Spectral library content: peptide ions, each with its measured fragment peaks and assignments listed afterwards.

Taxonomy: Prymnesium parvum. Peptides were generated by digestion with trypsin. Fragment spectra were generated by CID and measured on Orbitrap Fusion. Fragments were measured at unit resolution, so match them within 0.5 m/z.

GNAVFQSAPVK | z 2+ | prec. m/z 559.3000
<peaks>
165.20=38
172.00=53 b2+
227.09=29
232.15=36
242.11=35
242.62=27
243.14=322 b3+
244.17=34
246.42=29
253.76=41
259.01=39
259.96=32
260.28=108
297.02=52
297.33=65
298.19=35
314.12=134 a4+
315.14=64
324.15=48 b4-H2O+
325.14=143 b4-NH3+
326.14=54
341.40=36
342.18=357 b4+
343.20=579 y3+
344.21=279
344.72=39
345.23=49
347.96=38
371.28=28
374.24=27
414.28=280 y4+
415.31=212
447.14=29
472.20=80 b5-NH3+
473.24=80
474.23=110 y9++
489.38=83 b5+
490.23=50
491.21=29
501.25=141 y5+
502.23=98
503.19=48
516.43=28
524.96=41
542.26=167
542.99=74
550.83=571
551.30=324
551.75=49
573.32=30
600.26=46 b6-NH3+
601.70=38
613.14=33
618.35=103
629.35=161 y6+
630.13=41
630.50=205
631.29=44
657.37=71
669.69=39
670.25=33
670.60=29
686.18=34
687.25=60
688.33=108
689.29=34
704.27=97 b7+
705.17=66
705.52=83
706.15=37
731.45=53
752.80=28
753.36=33
758.17=48
758.52=42
759.37=121 y7-NH3+
760.43=58 y7-NH3+ iso1
772.41=43
775.33=97 b8+
775.77=27
776.43=543 y7+
777.40=1000
778.45=258
779.38=34
843.08=34
843.53=64
844.42=30
860.48=291
866.59=59
873.35=46
875.56=102 y8+
876.57=152
877.16=70
877.60=93
904.59=27
946.52=55 y9+
947.61=147
948.69=43
972.57=91
973.45=241
</peaks>
Posterior probability: 99%

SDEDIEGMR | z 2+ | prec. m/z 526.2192
<peaks>
157.15=83 y1-H2O+
175.18=204 y1+ or a2+
185.14=39 b2-H2O+
203.11=277 b2+
205.12=48
231.15=113
233.14=114
249.20=39
261.15=148
276.13=107
288.17=43 y2-H2O+
314.04=43 b3-H2O+
332.13=146 b3+
347.19=146
359.12=138
360.12=40
362.15=73
363.19=451 y3+
364.06=77 y3+ iso1
364.47=39
388.07=67
402.24=75
402.71=44
403.28=50
411.29=273
416.11=38
424.66=105
425.12=108
426.83=40
428.18=53
429.14=80 b4-H2O+
447.14=133 b4+
447.94=71
448.33=65
476.75=62
477.22=52
487.25=74
488.46=39
490.17=55
491.24=38
492.19=646 y4+
493.14=166 y4+ iso1
494.23=328
494.89=48
495.35=50
496.99=67
498.31=77
504.20=41
508.14=167
508.70=194
509.32=162
509.76=48
513.95=38
514.26=59
517.26=580 precursor-H2O++
517.80=1000
518.28=253
519.11=40
520.23=111
520.71=81
542.35=55
558.27=165
560.23=333 b5+
561.18=75 b5+ iso1
565.35=143
566.38=55
577.30=48
605.25=266 y5+
606.68=38
624.33=69
671.28=62 b6-H2O+
683.93=54
689.21=196 b6+
689.62=46
690.32=82
693.36=197
694.40=67
705.16=75
705.58=43
720.40=260 y6+
721.45=119 y6+ iso1
732.30=51
734.32=63
765.00=51
775.29=68
776.42=88
792.28=185
792.62=106
821.33=101
821.66=110
822.42=98
831.45=42 y7-H2O+
848.50=74
849.38=306 y7+
850.07=67
850.56=127
859.20=44
877.15=46
877.47=78 b8+
906.46=43
</peaks>
Posterior probability: 99%

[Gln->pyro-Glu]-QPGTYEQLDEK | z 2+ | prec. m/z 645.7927
<peaks>
229.12=39
243.06=39
259.25=49
276.11=165 y2+
283.19=36
293.12=37
312.29=59
339.22=45 a4+
349.25=66 b4-H2O+
350.15=39
361.37=35
367.13=329 b4+
368.14=118 b4+ iso1
373.23=82 y3-H2O+
385.12=42
391.22=451 y3+
392.24=184
426.16=39
427.42=33
445.31=32
447.28=55
455.33=51
458.09=41
485.28=34
486.14=113 y4-H2O+
487.29=37
502.27=79
504.23=116 y4+
504.63=34
505.18=96
510.84=40
512.20=545 b5-H2O+
513.20=406
514.22=91
521.38=33
528.63=32
529.67=42
530.14=409 b5+
531.21=332
531.61=82
532.38=52
539.59=37
541.72=37
542.12=93 y9++
557.72=36
592.85=41
612.98=35
615.12=37
615.53=37
624.25=77
628.37=102
628.76=131
629.09=64
632.19=101
632.53=120 y5+
633.41=173
634.31=42
634.70=62
637.37=535
637.83=266
638.40=33
640.43=57
659.16=123 b6+
659.46=37
660.29=125
698.93=37
715.52=34
719.22=66
720.47=58
721.34=54
722.54=50
743.39=55 y6-H2O+
744.33=59 y6-NH3+
752.24=85
760.38=36
761.38=805 y6+
762.36=1000
763.29=315
788.37=79
789.51=36
818.39=36
819.32=40
820.59=40
822.48=58
900.26=102 b8+
900.67=57
901.44=498
902.23=48
920.46=34
924.33=48 y7+
925.49=307
926.21=97
979.47=48
980.48=73
981.45=52
1016.41=117
1083.39=47
1144.52=66 b10+
1145.46=154
1146.32=36
</peaks>
Posterior probability: 99%

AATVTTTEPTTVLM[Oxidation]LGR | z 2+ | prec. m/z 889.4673
<peaks>
345.38=111 y3+
386.16=38
403.15=28
410.36=28
428.23=47
429.05=35
446.21=38
447.33=28
457.19=128
484.31=30
492.31=95 y4+
498.16=30
501.31=156
501.83=36
509.20=39
510.16=28
515.28=29
527.22=57
586.35=36
588.17=62
592.33=49
593.17=30
603.37=34
605.34=133 y5+
606.40=62 y5+ iso1
610.35=92
611.32=82
616.29=30
618.30=28 a7+
628.31=101 b7-H2O+
630.23=33
644.21=54
646.32=38 b7+
672.30=121
673.28=68
686.33=29
714.42=33
719.03=41
721.43=80
721.93=32
730.35=39
738.98=32
739.43=203
740.35=172
741.26=28
757.43=340 b8-H2O+
758.41=283
759.39=67
759.85=31
768.92=101
769.41=33
775.44=199 b8+
776.30=56 b8+ iso1
805.50=40 y7+
830.33=28
846.19=43
855.22=29
858.40=30
863.32=33
872.00=376
872.52=198 b9+
873.47=119 b9+ iso1
874.37=96
875.50=44
880.91=131
881.44=107
950.16=30
985.27=29
1003.60=563 y9+
1004.03=69
1004.60=1000
1005.54=273
1021.53=57
1022.45=96
1107.61=66
1111.04=29
1132.57=94 y10+
1132.89=58
1133.52=290
1133.85=60
1134.55=204
1135.52=114
1156.66=48
1174.31=30
1174.63=67
1233.64=87 y11+
1234.64=214
1235.56=117
1263.57=68
1264.57=40
1287.66=42
1334.61=64
1335.70=175
1336.69=65
1418.83=33 y13-NH3+
1434.84=54
1435.57=28
1436.74=192
1437.66=63
1547.65=34
</peaks>
Posterior probability: 99%

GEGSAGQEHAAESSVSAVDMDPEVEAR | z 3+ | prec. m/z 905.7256
<peaks>
375.12=62
452.02=30
465.23=31
545.47=30
608.84=32
612.17=31
619.36=51
646.33=35
667.37=49
670.18=29
672.89=34
682.05=34
683.14=42
692.39=35
699.22=40
699.86=51
700.43=669 y6+
701.18=61
702.31=31
710.85=59
724.81=63
734.39=40
734.84=33
742.78=65
760.18=83
768.36=32
769.40=172 b17-H2O++
770.07=31
773.38=33
778.25=187 b17++
809.78=57
815.45=460 y7+
816.28=87 y7+ iso1
816.63=29
818.87=234 b18-H2O++ or y24-H2O+++
819.21=52
827.28=36
827.87=356 b18++
828.40=160
837.31=35
838.28=29
846.70=34
849.47=58
853.37=97 b9+
856.82=155
857.77=53
861.11=39 y16++
865.82=59
874.38=36
877.66=31
884.48=46
885.34=240 b19++
887.44=102
887.91=29
896.91=56
915.42=39
932.70=77
933.06=33
941.76=66
942.44=95
942.77=66
946.39=307 y8+
946.78=75
947.30=57
950.84=187 b20++
951.19=50
951.58=59
964.30=43
995.19=33
996.40=44
1008.47=331 b21++
1008.84=162
1021.67=32
1025.82=58
1043.20=34
1055.51=30
1057.41=30
1061.47=1000 y9+
1062.41=86 y9+ iso1
1080.77=33
1143.87=30
1160.57=548 y10+
1161.25=42
1161.61=101
1162.15=42
1170.92=69
1231.57=270 y11+
1235.37=67
1235.95=34
1243.40=30
1270.99=93 b26++
1298.36=42
1299.43=30
1318.63=283 y12+
1319.57=46 y12+ iso1
1324.70=40
1397.65=41 b15+
1467.72=29
1655.70=41
1695.59=30
</peaks>
Posterior probability: 99%